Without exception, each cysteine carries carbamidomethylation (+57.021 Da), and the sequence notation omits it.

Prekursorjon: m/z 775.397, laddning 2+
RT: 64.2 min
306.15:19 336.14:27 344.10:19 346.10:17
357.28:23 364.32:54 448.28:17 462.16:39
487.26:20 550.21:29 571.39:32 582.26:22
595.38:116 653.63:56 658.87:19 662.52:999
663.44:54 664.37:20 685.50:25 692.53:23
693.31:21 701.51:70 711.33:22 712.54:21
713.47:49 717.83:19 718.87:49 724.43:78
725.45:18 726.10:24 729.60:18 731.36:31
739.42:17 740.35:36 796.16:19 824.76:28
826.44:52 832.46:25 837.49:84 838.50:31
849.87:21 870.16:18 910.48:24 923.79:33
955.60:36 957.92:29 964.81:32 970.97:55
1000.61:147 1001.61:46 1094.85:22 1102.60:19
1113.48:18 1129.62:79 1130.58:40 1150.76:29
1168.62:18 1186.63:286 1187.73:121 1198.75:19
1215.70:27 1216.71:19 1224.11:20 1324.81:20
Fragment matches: 364.32 is b3; 448.28 is y3; 595.38 is y4; 662.52 is y10^2; 685.50 is a6; 713.47 is b6; 724.43 is y5; 725.45 is y5 isotope; 826.44 is b7; 837.49 is y6; 838.50 is y6 isotope; 955.60 is b8; 1000.61 is y7; 1001.61 is y7 isotope; 1102.60 is b9; 1129.62 is y8; 1130.58 is y8 isotope; 1168.62 is y9-H2O; 1186.63 is y9; 1187.73 is y9 isotope; 1215.70 is b10; 1216.71 is b10 isotope
Candidate: ILHGEYIEFICR
ID confidence: 0.99
Modifications: only the fixed ones
Elemental formula: C71H108N18O19S
Theoretical neutral mass: 1548.7759 Da
Explained intensity: 67%
Bonds covered: 9 of 11
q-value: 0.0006
Taxon: Homo sapiens
Measured neutral mass: 1548.779 Da

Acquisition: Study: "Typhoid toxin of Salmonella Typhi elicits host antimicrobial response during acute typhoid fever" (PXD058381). Species sampled: Homo sapiens. Sample conditions: material: blood plasma, immunodepleted of 14 abundant proteins. Proteolytic enzyme: trypsin. Fragment spectra were generated by CID and measured on LTQ Orbitrap Elite. MS2 resolution: low (0.5 m/z tolerance).